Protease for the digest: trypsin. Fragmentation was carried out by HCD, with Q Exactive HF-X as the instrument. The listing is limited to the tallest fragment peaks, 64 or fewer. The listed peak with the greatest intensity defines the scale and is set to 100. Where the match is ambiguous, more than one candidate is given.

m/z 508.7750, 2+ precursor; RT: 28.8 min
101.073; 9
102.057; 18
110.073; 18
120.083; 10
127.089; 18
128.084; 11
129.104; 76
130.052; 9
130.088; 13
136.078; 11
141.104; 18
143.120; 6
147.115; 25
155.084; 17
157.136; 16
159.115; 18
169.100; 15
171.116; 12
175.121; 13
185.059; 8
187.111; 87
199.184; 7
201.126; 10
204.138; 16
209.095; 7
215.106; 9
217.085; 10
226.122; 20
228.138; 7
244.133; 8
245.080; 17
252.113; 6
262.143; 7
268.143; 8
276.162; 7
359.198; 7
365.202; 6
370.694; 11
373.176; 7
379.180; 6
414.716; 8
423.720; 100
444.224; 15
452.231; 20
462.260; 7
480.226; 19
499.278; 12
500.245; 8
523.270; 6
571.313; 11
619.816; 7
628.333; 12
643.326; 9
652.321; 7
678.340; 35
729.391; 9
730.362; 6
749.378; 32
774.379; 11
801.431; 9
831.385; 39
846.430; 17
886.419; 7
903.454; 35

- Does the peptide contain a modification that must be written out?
  Nope.

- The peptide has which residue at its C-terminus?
  K, lysine.

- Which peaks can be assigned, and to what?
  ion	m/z
y1 +K	147.12
y2 +E	276.16
y4 +SV	462.26
y6 +SE	678.34
y7 +A	749.38
y8 +P	846.43
y8 2+	423.72
y9 +G	903.45
y9 2+	452.23
b2 +IG	171.12
y1-H2O	129.10
y1-NH3	130.09
y8-H2O 2+	414.72
a2	143.12
internal-GPA	226.12
E immonium	102.06

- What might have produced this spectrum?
  IGPASESVEK - firm

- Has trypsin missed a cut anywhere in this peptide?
  Missed cleavages: none.

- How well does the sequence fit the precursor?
  The calculated m/z is 508.7666, so the error is +16.6 ppm.